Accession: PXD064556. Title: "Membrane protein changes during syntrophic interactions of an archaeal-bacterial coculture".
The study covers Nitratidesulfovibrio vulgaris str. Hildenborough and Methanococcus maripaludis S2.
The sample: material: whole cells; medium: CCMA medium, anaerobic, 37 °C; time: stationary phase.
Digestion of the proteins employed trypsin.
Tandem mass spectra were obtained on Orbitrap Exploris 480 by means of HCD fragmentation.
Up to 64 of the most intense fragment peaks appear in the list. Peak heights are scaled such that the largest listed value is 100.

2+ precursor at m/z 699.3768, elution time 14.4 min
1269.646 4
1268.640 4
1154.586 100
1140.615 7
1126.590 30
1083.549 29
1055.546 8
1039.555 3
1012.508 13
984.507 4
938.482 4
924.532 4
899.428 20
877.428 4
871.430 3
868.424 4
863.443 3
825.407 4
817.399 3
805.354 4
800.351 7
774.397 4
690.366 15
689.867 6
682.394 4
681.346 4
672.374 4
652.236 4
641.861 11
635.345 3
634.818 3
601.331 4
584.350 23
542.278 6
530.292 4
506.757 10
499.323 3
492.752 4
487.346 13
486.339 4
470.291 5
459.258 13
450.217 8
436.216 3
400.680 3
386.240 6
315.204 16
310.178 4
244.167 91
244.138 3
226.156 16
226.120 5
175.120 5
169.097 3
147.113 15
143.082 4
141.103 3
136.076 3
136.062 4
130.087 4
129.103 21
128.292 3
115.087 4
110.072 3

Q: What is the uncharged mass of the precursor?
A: M = (m/z − 1.00728) × 2 = 1396.739 Da.

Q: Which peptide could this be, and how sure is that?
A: DDVERGQVLAAPK
Certainty: 99%

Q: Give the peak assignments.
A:
ion	m/z
b11	1154.59
y2	244.17
a11	1126.59
b10	1083.55
y11(2+)	584.35
y1-18	129.10
b8	899.43
y2-18	226.16
y3	315.20
y1	147.11
prec-18(2+)	690.37
b9	1012.51
y12(2+)	641.86
b9(2+)	506.76
b8(2+)	450.22
a10	1055.55
b7	800.35
y4	386.24
b10(2+)	542.28
y9(2+)	470.29
internal AA-28	115.09
internal AA	143.08
y1-17	130.09
b7(2+)	400.68
internal AP	169.10
y5	499.32
a8	871.43
internal AP-28	141.10